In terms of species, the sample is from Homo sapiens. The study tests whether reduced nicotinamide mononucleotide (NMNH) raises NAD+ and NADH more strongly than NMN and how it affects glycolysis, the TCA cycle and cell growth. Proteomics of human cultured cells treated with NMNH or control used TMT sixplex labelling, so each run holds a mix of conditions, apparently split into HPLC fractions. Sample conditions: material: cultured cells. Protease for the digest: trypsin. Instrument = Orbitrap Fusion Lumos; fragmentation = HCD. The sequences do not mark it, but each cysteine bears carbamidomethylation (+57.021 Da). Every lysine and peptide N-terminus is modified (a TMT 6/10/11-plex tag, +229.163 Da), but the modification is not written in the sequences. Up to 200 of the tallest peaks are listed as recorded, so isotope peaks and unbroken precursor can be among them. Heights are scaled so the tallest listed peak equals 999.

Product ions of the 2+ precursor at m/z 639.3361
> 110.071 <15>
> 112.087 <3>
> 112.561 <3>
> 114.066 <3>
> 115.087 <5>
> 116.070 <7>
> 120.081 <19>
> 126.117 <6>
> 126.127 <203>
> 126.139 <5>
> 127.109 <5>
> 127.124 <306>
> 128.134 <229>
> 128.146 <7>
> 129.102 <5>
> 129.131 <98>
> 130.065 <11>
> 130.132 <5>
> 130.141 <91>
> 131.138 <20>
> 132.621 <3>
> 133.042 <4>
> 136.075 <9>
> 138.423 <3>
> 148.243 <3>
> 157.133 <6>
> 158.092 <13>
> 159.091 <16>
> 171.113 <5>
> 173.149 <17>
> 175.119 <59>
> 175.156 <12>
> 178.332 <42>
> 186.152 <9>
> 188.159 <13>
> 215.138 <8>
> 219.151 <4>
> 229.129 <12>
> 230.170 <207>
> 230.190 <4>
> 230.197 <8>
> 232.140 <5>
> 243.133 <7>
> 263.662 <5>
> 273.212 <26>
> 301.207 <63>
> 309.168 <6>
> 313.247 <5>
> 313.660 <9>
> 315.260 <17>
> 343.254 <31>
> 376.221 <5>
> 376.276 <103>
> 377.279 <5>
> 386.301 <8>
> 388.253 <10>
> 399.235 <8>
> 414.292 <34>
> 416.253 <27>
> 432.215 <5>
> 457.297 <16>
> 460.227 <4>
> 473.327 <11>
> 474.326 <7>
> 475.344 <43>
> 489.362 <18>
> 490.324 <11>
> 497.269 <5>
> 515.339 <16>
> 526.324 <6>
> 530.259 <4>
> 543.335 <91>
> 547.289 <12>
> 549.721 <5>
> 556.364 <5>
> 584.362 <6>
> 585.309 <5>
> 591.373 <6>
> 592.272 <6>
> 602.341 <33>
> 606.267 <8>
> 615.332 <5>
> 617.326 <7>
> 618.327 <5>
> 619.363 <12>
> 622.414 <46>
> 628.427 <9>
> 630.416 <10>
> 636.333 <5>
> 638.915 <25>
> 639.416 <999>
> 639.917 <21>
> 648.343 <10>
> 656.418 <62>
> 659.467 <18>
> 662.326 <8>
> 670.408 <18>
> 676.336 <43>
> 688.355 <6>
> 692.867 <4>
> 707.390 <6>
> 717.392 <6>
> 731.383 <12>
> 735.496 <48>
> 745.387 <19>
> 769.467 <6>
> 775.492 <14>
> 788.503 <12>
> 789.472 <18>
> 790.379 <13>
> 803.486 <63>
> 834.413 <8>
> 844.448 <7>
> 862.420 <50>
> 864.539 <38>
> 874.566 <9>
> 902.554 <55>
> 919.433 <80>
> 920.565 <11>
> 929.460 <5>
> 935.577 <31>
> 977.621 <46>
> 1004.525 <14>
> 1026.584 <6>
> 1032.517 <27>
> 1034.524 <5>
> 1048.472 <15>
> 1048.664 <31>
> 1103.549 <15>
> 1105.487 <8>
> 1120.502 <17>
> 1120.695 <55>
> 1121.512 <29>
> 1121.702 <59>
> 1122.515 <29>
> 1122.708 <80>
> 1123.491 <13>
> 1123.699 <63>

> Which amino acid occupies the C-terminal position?
R, that is, arginine.

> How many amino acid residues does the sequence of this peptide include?
Its length is 8 residues.

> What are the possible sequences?
WMEWGLAR (99%)

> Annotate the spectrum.
112.087: imm(R-NH3), 126.117: reporter, 126.127: reporter, 127.124: reporter, 128.134: reporter, 129.131: reporter, 130.132: reporter, 130.141: reporter, 131.138: reporter, 158.092: y1-NH3, 159.091: imm(W), 175.119: y1, 229.129: y2-NH3, 230.170: whole tag, 388.253: a1, 399.235: y4-NH3, 416.253: b1, 547.289: b2, 585.309: y5-NH3, 602.341: y5, 648.343: a3, 676.336: b3, 731.383: y6, 919.433: b5, 1004.525: a6, 1032.517: b6, 1103.549: b7

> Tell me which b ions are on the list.
b1, b2, b3, b5, b6 and b7.

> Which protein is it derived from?
Up-regulator of cell proliferation (URGCP, Q8TCY9), residues 569 to 576.

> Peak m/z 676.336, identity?
m/z 676.336 is assigned as b3, that is, the first 3 residues (WME), charge 1+.